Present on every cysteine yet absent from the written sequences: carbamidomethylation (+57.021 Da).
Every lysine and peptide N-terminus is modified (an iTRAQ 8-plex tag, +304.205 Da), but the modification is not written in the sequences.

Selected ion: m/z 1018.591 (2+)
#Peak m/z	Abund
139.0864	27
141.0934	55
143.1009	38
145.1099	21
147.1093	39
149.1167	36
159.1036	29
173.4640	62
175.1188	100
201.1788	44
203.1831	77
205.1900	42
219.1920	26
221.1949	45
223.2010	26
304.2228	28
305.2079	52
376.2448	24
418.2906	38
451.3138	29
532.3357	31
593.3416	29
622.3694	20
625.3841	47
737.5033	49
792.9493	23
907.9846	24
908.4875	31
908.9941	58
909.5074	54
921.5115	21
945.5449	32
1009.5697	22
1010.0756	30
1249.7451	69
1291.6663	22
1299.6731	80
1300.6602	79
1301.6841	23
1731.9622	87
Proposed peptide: KGSSFQTVSALFR
Posterior probability: 0.90
Modified residues: only the fixed ones
Formula: C78[13C]14H150N24[15N]2O25
Theoretical neutral mass: 2035.1676 Da
Intensity explained: 22%
Bonds covered: 5 of 12
Observed mass: 2035.167 Da
Stretches of unproven order: G2-F5, T7-V8, S9-F12
Explained peaks:
y1	175.1188
y5	593.3416
y8	921.5115
y12	1299.6731
b1	737.5033
b6 2+	622.3694
b10-NH3 2+	792.9493
precursor-H2O 2+	1009.5697
precursor-NH3 2+	1010.0756

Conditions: The biological material was derived from Sus scrofa domesticus. Weaned piglets were fed a control diet (1.31% lysine), a lysine-deficient diet (0.83%), or a lysine-deficient diet followed by rescue with the control level, to test whether satellite cells and the mTORC1 pathway mediate lysine-driven muscle growth. Longissimus dorsi muscle from day 28 was analysed by 8-plex iTRAQ proteomics, with the three diet groups multiplexed in each run. Cleaved with trypsin. Mass spectrometer Orbitrap Fusion, fragmentation HCD.